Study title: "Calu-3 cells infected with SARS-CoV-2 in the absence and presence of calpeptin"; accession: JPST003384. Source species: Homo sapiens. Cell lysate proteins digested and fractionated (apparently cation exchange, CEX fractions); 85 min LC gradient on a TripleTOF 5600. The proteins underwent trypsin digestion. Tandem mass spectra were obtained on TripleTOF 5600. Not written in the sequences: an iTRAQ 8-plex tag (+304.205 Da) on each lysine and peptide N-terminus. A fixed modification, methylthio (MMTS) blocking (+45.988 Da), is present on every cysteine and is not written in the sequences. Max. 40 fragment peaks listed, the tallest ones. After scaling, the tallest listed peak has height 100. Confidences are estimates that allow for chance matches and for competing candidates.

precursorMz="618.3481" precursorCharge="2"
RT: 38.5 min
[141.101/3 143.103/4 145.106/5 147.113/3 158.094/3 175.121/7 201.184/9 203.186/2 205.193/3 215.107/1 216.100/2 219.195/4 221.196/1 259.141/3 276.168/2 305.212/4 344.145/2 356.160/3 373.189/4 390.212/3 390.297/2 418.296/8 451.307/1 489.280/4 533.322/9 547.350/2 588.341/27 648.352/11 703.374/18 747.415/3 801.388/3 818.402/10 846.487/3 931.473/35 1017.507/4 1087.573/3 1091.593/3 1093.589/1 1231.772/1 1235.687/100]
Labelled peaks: y1 175.121, y2 276.168, y3 390.212, y4 489.280, y5 588.341, y6 703.374, y7 818.402, b1 418.296, b2 533.322, b3 648.352, b4 747.415, b5 846.487, y1-NH3 158.094, y2-NH3 259.141, y3-NH3 373.189, y7-NH3 801.388, a1 390.297, precursor 1235.687, intact tag 305.212
Top candidate: IDDVVNTR (99%)
Mods: only the fixed ones | Molecular formula: C45[13C]7H90N15[15N]O18 | Calculated mass: 1234.6824 Da | Mass error: -0.6 ppm | Matched intensity: 70% | From protein: T-complex protein 1 subunit delta (CCT4, P50991) | Observed mass: 1234.682 Da | Order not fixed by the main ion series: none